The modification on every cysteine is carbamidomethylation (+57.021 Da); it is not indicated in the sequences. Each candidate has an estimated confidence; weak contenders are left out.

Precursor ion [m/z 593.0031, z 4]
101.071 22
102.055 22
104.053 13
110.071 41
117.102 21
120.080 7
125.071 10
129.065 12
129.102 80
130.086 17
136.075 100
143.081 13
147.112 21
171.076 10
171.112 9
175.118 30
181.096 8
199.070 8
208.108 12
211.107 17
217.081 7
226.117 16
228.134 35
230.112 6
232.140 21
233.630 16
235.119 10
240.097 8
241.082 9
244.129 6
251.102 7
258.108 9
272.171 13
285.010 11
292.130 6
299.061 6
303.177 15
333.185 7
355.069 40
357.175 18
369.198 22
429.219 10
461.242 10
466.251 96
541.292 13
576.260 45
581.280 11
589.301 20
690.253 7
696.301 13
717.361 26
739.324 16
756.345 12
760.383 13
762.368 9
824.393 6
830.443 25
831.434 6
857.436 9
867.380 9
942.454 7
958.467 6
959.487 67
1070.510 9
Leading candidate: KGSSTDYQESMDTDKDDPHGR 0.99
Modifications: none | Chemical formula: C94H145N29O41S | Calculated mass: 2367.9873 Da | Matched intensity: 40% | Bond coverage: 10 of 20 | From protein: Basic helix-loop-helix ARNT-like protein 1 (BMAL1, O00327) | Taxon: Homo sapiens | Neutral mass: 2367.983 Da
Labelled peaks:
175.118,y1
232.140,y2
369.198,y3
466.251,y4
233.630,y4(2+)
581.280,y5
696.301,y6
824.393,y7
576.260,b6
739.324,b7
867.380,b8
101.071,imm(Q)
102.055,imm(E)
104.053,imm(M)
110.071,imm(H)
136.075,imm(Y)

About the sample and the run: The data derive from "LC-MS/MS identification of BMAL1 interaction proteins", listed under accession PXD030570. Biological source: Homo sapiens. The study examines how the circadian clock protein BMAL1 protects primate mesenchymal progenitor cells from aging by stabilizing heterochromatin and silencing LINE1. This dataset identifies BMAL1-interacting proteins by pull-down with BMAL1 as bait compared with a luciferase (Luc) control, followed by LC-MS/MS. Pull-down proteins separated by gel; bands excised and in-gel digested; nanoLC (Easy nLC 1000) coupled to Q Exactive, data-dependent acquisition, MS1 resolution 70,000, m/z 300–1600. The digestion used trypsin. Mass spectrometer Q Exactive, fragmentation HCD.